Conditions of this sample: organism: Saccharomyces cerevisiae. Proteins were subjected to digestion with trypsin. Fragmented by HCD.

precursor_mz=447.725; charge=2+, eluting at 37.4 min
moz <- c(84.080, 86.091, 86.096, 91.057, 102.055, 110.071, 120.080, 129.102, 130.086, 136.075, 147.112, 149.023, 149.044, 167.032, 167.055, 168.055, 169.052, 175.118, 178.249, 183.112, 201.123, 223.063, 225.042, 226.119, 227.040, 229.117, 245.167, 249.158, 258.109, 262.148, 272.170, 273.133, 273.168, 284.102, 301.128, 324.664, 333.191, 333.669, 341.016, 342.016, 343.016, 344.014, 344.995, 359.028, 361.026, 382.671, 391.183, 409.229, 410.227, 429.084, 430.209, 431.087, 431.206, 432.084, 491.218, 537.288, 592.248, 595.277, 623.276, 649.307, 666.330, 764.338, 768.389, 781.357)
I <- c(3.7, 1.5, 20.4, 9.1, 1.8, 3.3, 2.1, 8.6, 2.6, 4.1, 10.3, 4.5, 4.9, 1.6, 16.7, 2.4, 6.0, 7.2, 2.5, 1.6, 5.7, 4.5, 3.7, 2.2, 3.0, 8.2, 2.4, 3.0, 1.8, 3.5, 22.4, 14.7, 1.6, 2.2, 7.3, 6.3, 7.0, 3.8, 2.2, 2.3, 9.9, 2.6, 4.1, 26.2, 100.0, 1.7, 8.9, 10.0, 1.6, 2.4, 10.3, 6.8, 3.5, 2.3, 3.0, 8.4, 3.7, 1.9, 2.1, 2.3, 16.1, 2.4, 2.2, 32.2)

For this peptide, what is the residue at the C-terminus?
R (arginine).

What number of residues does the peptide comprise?
Peptide length = 7 residues.

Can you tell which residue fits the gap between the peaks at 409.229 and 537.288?
The spacing of 128.059 matches glutamine (Q), whose residue mass is 128.059.

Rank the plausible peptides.
IDEQHPR
Probability: 99%

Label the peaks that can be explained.
| m/z | ion |
|---|---|
| 86.096 | imm. L/I |
| 102.055 | imm. E |
| 110.071 | imm. H |
| 175.118 | y1 |
| 201.123 | a2 |
| 229.117 | b2 |
| 272.170 | y2 |
| 324.664 | y5-H2O²⁺ |
| 333.669 | y5²⁺ |
| 382.671 | y6-NH3²⁺ |
| 391.183 | y6²⁺ |
| 409.229 | y3 |
| 537.288 | y4 |
| 595.277 | a5 |
| 623.276 | b5 |
| 649.307 | y5-NH3 |
| 666.330 | y5 |
| 781.357 | y6 |

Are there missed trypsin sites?
It has none.

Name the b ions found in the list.
b2 and b5.